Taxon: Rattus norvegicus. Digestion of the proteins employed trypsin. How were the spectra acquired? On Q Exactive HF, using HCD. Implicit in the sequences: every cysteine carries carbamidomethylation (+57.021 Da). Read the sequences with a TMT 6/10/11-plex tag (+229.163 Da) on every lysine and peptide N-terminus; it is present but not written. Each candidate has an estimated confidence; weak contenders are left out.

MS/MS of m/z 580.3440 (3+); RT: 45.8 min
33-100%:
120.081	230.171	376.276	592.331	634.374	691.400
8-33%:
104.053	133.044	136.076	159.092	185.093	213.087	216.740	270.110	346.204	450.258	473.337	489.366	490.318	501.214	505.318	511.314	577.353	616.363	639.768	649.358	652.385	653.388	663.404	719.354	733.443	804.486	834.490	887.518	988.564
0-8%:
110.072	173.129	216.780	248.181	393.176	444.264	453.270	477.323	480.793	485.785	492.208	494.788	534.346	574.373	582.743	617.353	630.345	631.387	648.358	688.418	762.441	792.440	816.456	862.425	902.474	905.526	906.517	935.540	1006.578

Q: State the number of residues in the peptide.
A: 12 amino acid residues.

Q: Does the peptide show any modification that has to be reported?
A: No, nothing to report.

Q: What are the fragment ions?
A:
  376.276 y1 +K
  490.318 y2 +N
  577.353 y3 +S
  634.374 y4 +G
  733.443 y5 +V
  834.490 y6 +T
  935.540 y7 +T
  592.331 b3 +FTN
  691.400 b4 +V
  804.486 b5 +L
  905.526 b6 +T
  1006.578 b7 +T
  616.363 y4-H2O
  617.353 y4-NH3
  887.518 b6-H2O
  988.564 b7-H2O
  663.404 a4
  120.081 immonium F
  230.171 whole tag

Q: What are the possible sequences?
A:
1. FTNVLTTVGSNK	99%

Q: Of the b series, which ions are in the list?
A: b3, b4, b5, b6 and b7.

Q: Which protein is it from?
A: Family with sequence similarity 114, member A1 (Fam114a1, A0A8I5ZXD6), residues 522 to 533; it is shared, with other genes numbering 1.